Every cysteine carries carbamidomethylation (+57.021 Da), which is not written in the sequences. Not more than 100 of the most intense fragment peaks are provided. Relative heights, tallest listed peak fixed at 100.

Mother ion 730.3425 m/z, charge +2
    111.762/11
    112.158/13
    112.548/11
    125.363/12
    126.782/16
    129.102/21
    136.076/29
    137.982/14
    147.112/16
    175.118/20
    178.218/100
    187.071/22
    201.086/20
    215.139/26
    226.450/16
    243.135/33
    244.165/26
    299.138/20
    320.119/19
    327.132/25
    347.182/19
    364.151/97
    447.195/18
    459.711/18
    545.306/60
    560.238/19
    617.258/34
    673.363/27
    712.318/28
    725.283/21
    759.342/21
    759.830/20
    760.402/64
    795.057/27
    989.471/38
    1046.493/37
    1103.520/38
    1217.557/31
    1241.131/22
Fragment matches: 175.118: y1; 545.306: y5; 673.363: y7; 760.402: y8; 989.471: y11; 1046.493: y12; 1103.520: y13; 1217.557: y14; 243.135: b2; 215.139: a2
Top candidate: LENGGGGDSGAGALER - 99%
Mods: none | Chemical formula: C57H94N20O25 | Error: +0.4 ppm | Intensity explained: 34% | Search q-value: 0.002 | Precursor neutral mass: 1458.670 Da | Cleavage: one end was not made by the enzyme | Order taken from the database: L1-E2, G6-D8, G10-A11, G12-E15

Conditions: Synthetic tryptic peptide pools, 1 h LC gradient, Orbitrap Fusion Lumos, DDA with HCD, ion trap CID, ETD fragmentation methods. Conditions of this sample: run type: standard; material: synthetic tryptic peptide pool. Peptides were fragmented with HCD. The peptides are synthetic standards.